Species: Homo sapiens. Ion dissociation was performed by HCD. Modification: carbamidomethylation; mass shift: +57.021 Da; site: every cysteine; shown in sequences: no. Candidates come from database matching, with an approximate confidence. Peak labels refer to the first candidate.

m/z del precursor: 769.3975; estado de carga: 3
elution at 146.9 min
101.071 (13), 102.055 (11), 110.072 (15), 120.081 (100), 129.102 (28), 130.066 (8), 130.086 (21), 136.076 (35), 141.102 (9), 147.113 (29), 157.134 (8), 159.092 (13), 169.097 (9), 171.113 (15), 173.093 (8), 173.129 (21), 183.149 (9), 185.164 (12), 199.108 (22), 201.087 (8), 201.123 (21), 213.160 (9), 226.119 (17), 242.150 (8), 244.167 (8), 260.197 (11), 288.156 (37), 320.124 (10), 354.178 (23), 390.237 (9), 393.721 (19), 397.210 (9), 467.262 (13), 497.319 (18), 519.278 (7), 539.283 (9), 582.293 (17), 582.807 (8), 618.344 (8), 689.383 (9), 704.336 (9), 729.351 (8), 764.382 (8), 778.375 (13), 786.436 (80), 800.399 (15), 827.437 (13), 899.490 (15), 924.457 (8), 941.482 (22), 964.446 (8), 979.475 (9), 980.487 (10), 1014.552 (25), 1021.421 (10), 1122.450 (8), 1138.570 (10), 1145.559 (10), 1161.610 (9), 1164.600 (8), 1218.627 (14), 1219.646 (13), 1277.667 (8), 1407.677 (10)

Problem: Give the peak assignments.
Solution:
147.113: y1+ +K
390.237: y4+ +AAT
519.278: y5+ +E
618.344: y6+ +V
689.383: y7+ +A
786.436: y8+ +P
393.721: y8++
1014.552: y10+ +DL
1161.610: y11+ +F
1218.627: y12+ +G
497.319: b4+
827.437: b7+ +SQD
941.482: b8+ +N
1145.559: b10+ +FG
1407.677: b12+ +FD
704.336: b12++
129.102: y1-H2O+
130.086: y1-NH3+
924.457: b8-NH3+
800.399: b14-H2O++
101.071: a1+
141.102: int(PA-CO)
169.097: int(PA)
171.113: int(AV)
173.093: int(AT)
185.164: int(LV-CO)
201.087: int(EA)
213.160: int(LV)
320.124: int(GFD)
397.210: int(DLPA)
539.283: int(PAVEAA)
102.055: E immonium
120.081: F immonium

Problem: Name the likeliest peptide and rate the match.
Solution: QRLVSQDNFGFDLPAVEAATK (prob. 0.99)

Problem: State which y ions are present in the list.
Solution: y1, y4, y5, y6, y7, y8, y10, y11 and y12.